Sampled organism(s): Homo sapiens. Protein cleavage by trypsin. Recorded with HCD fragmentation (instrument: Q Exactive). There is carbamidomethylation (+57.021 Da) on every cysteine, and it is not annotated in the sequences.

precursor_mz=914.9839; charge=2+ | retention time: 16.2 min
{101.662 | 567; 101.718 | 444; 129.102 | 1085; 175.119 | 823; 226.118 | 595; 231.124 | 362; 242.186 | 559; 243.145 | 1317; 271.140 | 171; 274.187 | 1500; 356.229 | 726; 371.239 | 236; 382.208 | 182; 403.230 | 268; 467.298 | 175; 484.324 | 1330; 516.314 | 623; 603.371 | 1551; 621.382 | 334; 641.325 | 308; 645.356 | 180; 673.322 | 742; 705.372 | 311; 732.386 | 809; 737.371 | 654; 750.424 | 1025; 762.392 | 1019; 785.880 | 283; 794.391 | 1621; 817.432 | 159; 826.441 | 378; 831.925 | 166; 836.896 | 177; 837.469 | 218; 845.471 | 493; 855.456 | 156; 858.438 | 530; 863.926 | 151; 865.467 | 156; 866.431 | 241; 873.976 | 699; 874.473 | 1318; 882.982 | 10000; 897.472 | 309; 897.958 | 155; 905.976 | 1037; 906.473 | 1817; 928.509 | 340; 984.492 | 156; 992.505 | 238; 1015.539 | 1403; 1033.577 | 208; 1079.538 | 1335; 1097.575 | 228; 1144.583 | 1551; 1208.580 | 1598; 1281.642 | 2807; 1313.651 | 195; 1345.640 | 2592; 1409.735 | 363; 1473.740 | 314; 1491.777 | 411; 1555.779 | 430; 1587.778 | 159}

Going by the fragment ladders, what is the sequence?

Charge 2+ and m/z 914.9839 put the neutral mass of the precursor at 1827.953 Da.

Reading the y ions from the C-terminus, with water plus a proton (19.018) as the start:
y1 175.119: +156.101 = R
y2 274.187: +99.068 = V
y3 403.230: +129.043 = E
y4 516.314: +113.084 = L/I
y5 645.356: +129.042 = E
y6 732.386: +87.030 = S
y7 845.471: +113.085 = L/I
y8 992.505: +147.034 = M(+15.99)
y9 1079.538: +87.033 = S
y10 1208.580: +129.042 = E
y11 1345.640: +137.060 = H
y12 1473.740: +128.100 = K
y13 1587.778: +114.038 = N
Subtracting the last y ion from MH+: 241.18 = a gap consistent with K + L/I

From a start of one proton (1.007), the b ions read from the N-terminal end:
b2 242.186: +241.179 = a gap consistent with K + L/I
b3 356.229: +114.043 = N
b4 484.324: +128.095 = K
b5 621.382: +137.058 = H
b6 750.424: +129.042 = E
b8 984.492: +234.068 = a gap consistent with M(+15.99) + S
b9 1097.575: +113.083 = L/I
b11 1313.651: +216.076 = a gap consistent with D + T, or E + S
b13 1555.779: +242.128 = a gap consistent with E + L/I, or K + N
From the final b ion to the whole peptide (MH+ minus water): 255.17 = a gap consistent with R + V

These steps get as far as <gap 241.179>NKHESM(+15.99)LSELEVR, leaving the gaps open. I and L are not distinguished.

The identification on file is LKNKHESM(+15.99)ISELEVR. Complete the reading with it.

LK accounts for the 241.179 gap (calc. 241.179).
Peptide mass: 1827.951 Da (calculated).

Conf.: 99%
Annotation: 882.982: precursor-CH4SO++; 1281.642: y11-CH4SO; 1345.640: y11; 906.473: precursor-NH3++; 794.391: y13++; 1208.580: y10; 1144.583: y10-CH4SO; 603.371: b5-H2O; 274.187: y2; 1015.539: y9-CH4SO; 1079.538: y9; 484.324: b4; 243.145: internal KN; 905.976: precursor-H2O++; 750.424: b6; 762.392: y13-CH4SO++; 175.119: y1; 732.386: y6; 673.322: y11++; 356.229: b3; 737.371: y12++; 516.314: y4; 242.186: b2; 858.438: y14++; 845.471: y7; 1555.779: b13; 1491.777: b13-CH4SO; 826.441: y14-CH4SO++; 1409.735: y12-CH4SO; 928.509: y8-CH4SO; 621.382: b5; 1473.740: y12; 705.372: y12-CH4SO++; 641.325: y11-CH4SO++; 785.880: y13-NH3++; 403.230: y3; 992.505: y8; 371.239: internal KNK; 1097.575: b9; 1033.577: b9-CH4SO; 1313.651: b11; 645.356: y5; 467.298: b4-NH3; 1587.778: y13; 984.492: b8